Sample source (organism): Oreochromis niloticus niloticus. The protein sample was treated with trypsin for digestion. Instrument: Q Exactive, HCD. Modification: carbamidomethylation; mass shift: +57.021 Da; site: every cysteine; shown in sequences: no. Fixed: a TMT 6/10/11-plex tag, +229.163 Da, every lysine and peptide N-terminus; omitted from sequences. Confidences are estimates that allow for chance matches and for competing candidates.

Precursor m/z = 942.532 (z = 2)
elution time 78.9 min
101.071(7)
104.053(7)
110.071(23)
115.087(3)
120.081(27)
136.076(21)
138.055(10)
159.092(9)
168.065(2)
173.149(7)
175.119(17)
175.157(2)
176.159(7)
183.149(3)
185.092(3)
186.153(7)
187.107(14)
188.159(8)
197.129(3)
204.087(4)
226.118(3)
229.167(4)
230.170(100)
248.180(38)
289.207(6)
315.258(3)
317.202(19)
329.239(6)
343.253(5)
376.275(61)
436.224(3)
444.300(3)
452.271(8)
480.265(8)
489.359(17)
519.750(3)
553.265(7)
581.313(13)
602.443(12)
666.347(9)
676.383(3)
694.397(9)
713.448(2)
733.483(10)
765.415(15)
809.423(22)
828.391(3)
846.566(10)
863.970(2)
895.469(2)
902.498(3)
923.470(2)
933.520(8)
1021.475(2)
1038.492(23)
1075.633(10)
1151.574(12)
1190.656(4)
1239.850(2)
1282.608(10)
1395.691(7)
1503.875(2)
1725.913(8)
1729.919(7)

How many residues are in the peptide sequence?
12 residues in total.

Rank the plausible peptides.
#1 SYTLDNDIMLIK (confidence 99%)

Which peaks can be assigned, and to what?
imm M: 104.053
imm Y: 136.076
intact tag: 230.170
a1: 289.207
b1: 317.202
y1: 376.275
a2: 452.271
b2: 480.265
y2: 489.359
b3: 581.313
y3: 602.443
b4-H2O: 676.383
b4: 694.397
y4: 733.483
b5: 809.423
y5: 846.566
a6: 895.469
b6: 923.470
p-H2O++: 933.520
b7-NH3: 1021.475
b7: 1038.492
y7: 1075.633
b8: 1151.574
y8: 1190.656
b9: 1282.608
b10: 1395.691

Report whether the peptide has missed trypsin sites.
There are none.

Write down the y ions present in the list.
y1, y2, y3, y4, y5, y7 and y8.

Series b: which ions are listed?
b1, b2, b3, b4, b5, b6, b7, b8, b9 and b10.